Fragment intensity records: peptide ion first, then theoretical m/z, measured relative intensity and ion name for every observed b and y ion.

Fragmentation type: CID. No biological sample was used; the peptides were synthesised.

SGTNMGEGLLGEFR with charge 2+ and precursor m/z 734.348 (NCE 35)
246.108[1] "b3",322.187[31] "y2",360.151[4] "b4",451.230[13] "y3",
489.256[1] "y9(2+)",491.192[18] "b5",508.251[88] "y4",548.213[2] "b6",
554.776[3] "y10(2+)",611.798[9] "y11(2+)",621.336[55] "y5",662.322[11] "y12(2+)",
677.256[13] "b7",690.832[2] "y13(2+)",791.441[66] "y7",847.361[16] "b9",
920.484[18] "y8",960.445[27] "b10",977.505[100] "y9",1017.467[5] "b11",
1108.546[22] "y10",1146.510[14] "b12",1222.589[6] "y11",1293.578[6] "b13"

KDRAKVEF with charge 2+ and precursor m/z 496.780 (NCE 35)
166.086[4] "y1",244.129[5] "b2",295.129[5] "y2",297.168[3] "y5(2+)",
300.185[1] "b5(2+)",349.719[5] "b6(2+)",375.219[11] "y6(2+)",394.197[4] "y3",
400.230[7] "b3",414.240[100] "b7(2+)",432.732[5] "y7(2+)",471.267[7] "b4",
593.329[3] "y5",599.362[14] "b5",698.431[16] "b6",749.430[16] "y6",
827.473[3] "b7",864.457[6] "y7"

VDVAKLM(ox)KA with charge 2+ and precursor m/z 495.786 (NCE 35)
215.103[16] "b2",218.150[5] "y2",303.686[2] "y5(2+)",314.171[10] "b3",
339.204[4] "y6(2+)",365.185[5] "y3",385.208[7] "b4",388.739[100] "y7(2+)",
446.252[35] "y8(2+)",451.262[13] "b8(2+)",478.269[33] "y4",513.303[4] "b5",
606.364[14] "y5",626.387[4] "b6",677.401[28] "y6",773.423[8] "b7",
776.470[20] "y7",891.497[4] "y8"

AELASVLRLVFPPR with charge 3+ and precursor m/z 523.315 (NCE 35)
175.119[12] "y1",185.116[3] "y3(2+)",201.087[19] "b2",258.650[12] "y4(2+)",
272.172[6] "y2",314.171[12] "b3",369.224[31] "y3",385.208[19] "b4",
420.751[44] "b8(2+)",442.777[9] "y7(2+)",472.240[6] "b5",477.293[44] "b9(2+)",
499.319[28] "y8(2+)",516.293[69] "y4",548.853[16] "y9(2+)",571.309[6] "b6",
592.369[38] "y10(2+)",600.361[38] "b11(2+)",615.361[12] "y5",627.888[66] "y11(2+)",
684.393[100] "b7",697.414[3] "b13(2+)",728.445[12] "y6",748.951[3] "y13(2+)",
840.494[9] "b8",953.578[25] "b9",1052.646[6] "b10"

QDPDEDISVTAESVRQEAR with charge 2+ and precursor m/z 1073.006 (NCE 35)
723.389[17] "y13(2+)",780.902[3] "y14(2+)",845.459[21] "y7",951.464[100] "y17(2+)",
999.427[3] "b9",1445.771[1] "y13"

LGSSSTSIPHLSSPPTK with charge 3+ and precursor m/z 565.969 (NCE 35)
171.113[4] "b2",258.145[6] "b3",345.177[4] "b4",432.209[2] "b5",
433.740[2] "y8(2+)",442.266[4] "y4",482.267[40] "y9(2+)",484.246[4] "b10(2+)",
529.298[2] "y5",533.257[2] "b6",538.809[13] "y10(2+)",540.788[4] "b11(2+)",
582.325[19] "y11(2+)",584.304[2] "b12(2+)",616.330[9] "y6",620.289[2] "b7",
632.848[32] "y12(2+)",676.346[70] "b14(2+)",719.880[28] "y14(2+)",729.414[8] "y7",
763.396[100] "y15(2+)",775.396[2] "b16(2+)",791.907[72] "y16(2+)",963.526[11] "y9"

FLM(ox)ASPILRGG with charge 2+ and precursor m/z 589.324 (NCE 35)
258.169[2] "y5(2+)",261.160[3] "b2",289.162[5] "y3",385.730[11] "y8(2+)",
402.246[9] "y4",408.195[5] "b3",459.247[20] "y9(2+)",479.232[8] "b4",
515.330[15] "y5",523.297[36] "b9(2+)",551.807[100] "b10(2+)",566.264[49] "b5",
612.383[24] "y6",663.317[2] "b6",699.415[11] "y7",770.452[15] "y8",
776.401[2] "b7",889.485[5] "b8",917.487[14] "y9",1030.571[2] "y10"